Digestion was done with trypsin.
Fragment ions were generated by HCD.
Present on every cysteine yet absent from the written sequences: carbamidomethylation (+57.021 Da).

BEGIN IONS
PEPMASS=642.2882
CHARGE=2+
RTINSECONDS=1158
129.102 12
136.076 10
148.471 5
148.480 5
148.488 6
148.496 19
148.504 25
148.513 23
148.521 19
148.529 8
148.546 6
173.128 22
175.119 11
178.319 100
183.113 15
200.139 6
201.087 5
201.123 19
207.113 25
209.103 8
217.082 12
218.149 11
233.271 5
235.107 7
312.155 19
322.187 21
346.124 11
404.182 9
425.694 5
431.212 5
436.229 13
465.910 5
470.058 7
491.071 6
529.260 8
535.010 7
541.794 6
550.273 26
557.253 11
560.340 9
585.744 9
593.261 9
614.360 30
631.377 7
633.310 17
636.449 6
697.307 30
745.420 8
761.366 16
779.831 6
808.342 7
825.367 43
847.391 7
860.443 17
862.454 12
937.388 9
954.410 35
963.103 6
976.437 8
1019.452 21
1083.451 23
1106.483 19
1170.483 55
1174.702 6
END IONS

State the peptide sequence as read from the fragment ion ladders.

The precursor ion (m/z 642.2882, charge 2+) has a neutral mass of 1282.562 Da.

y ions in order from the C-terminus, measured from water plus a proton (19.018):
y1 175.119: +156.101 = R
y2 322.187: +147.068 = F
y3 436.229: +114.042 = N
y4 550.273: +114.044 = N
y5 697.307: +147.034 = M(+15.99)
y6 825.367: +128.060 = Q
y7 954.410: +129.043 = E
y8 1083.451: +129.041 = E
y9 1170.483: +87.032 = S
MH+ - last y ion: 113.09 = L/I

Assigned peptide ISEEQM(ox)NNFR, theoretical mass 1282.561 Da. Caveat: nothing in these steps tells L from I.

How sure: firm
Assignments:
a2: 173.128
y1: 175.119
b2-H2O: 183.113
b2: 201.123
b3-H2O: 312.155
y2: 322.187
internal-SEE: 346.124
y3: 436.229
y4: 550.273
y9++: 585.744
y5-CH4SO: 633.310
y5: 697.307
y6-CH4SO: 761.366
y6-NH3: 808.342
y6: 825.367
y7-NH3: 937.388
y7: 954.410
y8-CH4SO: 1019.452
y8: 1083.451
y9-CH4SO: 1106.483
y9: 1170.483